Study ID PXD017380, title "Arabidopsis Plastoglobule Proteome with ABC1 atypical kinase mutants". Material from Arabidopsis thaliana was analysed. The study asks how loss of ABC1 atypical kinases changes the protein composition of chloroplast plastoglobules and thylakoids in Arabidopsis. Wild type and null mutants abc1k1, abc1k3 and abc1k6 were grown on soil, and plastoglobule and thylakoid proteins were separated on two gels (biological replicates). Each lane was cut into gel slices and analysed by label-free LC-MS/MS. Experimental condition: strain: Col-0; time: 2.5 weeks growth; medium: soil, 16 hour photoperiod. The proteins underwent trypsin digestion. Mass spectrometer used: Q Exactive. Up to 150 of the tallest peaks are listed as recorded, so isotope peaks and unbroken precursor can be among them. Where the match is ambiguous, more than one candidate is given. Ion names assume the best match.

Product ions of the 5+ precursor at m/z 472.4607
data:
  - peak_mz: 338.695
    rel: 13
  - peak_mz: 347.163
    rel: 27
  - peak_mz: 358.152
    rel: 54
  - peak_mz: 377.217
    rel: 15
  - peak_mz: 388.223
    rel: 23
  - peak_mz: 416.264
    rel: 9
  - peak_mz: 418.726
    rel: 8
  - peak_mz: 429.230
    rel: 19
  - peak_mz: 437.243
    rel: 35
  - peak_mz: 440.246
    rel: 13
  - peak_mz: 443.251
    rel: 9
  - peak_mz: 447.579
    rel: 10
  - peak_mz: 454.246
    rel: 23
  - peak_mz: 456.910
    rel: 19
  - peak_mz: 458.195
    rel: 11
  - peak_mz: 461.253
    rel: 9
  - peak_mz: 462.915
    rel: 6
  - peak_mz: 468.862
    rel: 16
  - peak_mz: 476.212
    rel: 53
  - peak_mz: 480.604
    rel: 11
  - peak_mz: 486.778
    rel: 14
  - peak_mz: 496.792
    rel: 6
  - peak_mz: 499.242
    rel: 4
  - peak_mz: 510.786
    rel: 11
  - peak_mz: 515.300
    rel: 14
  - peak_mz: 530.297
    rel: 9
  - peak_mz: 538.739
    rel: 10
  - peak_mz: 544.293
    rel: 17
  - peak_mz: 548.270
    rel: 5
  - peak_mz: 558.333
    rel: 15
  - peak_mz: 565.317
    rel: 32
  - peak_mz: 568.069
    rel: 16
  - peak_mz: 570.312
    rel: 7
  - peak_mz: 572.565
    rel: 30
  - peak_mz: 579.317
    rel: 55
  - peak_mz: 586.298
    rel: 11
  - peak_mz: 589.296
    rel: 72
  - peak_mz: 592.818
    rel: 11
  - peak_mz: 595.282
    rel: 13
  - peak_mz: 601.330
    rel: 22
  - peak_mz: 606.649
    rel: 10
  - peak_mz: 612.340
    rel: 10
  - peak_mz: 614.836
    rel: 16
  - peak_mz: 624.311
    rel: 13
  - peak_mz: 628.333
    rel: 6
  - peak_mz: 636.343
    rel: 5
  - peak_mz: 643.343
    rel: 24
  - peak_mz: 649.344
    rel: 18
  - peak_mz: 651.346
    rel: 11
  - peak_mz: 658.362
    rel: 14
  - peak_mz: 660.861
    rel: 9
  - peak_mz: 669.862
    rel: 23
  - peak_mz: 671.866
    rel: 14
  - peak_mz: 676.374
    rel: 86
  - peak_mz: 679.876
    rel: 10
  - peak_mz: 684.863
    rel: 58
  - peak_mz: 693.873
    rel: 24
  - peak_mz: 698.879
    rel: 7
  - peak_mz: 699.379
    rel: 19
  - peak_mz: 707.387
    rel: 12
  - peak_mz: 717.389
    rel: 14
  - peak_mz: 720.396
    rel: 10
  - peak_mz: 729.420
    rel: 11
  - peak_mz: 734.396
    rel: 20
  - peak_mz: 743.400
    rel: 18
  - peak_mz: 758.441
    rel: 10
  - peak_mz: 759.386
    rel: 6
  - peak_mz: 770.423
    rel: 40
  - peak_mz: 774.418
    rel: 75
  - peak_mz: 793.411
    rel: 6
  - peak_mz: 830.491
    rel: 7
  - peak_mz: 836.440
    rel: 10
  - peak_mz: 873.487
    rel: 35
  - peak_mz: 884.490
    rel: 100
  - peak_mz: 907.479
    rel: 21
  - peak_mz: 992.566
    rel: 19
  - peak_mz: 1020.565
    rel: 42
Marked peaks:
  347.163 y3
  476.212 y4
  589.296 y5
  717.389 y6
  774.418 y7
  873.487 y8
  437.243 y8(2+)
  486.778 y9(2+)
  601.330 y12(2+)
  669.862 y13(2+)
  530.297 y15(3+)
  606.649 y18(3+)
  770.423 b8
  907.479 b9
  454.246 b9(2+)
  1020.565 b10
  510.786 b10(2+)
  579.317 b11(2+)
  614.836 b12(2+)
  643.343 b13(2+)
  429.230 b13(3+)
  693.873 b14(2+)
  462.915 b14(3+)
  743.400 b15(2+)
  458.195 y4-H2O
  699.379 y6-H2O
  592.818 y12-NH3(2+)
  660.861 y13-H2O(2+)
  570.312 b11-H2O(2+)
  684.863 b14-H2O(2+)
  734.396 b15-H2O(2+)
  992.566 a10
  468.862 parent-H2O(5+)
Putative IDs:
1) ALRLSGGDHIHAGTVVGKLEGDR | 0.99
Modified residues: none
Molecular formula: C100H168N34O32
Intensity explained: 54%
Backbone bonds with an ion: 14 of 22
From protein: Ribulose bisphosphate carboxylase large chain (rbcL, O03042)
Location: 317-339
Protein's organism: Arabidopsis thaliana
Neutral mass: 2357.267 Da
Order not shown by the fragments: A1-S5, G6-D8, G21-R23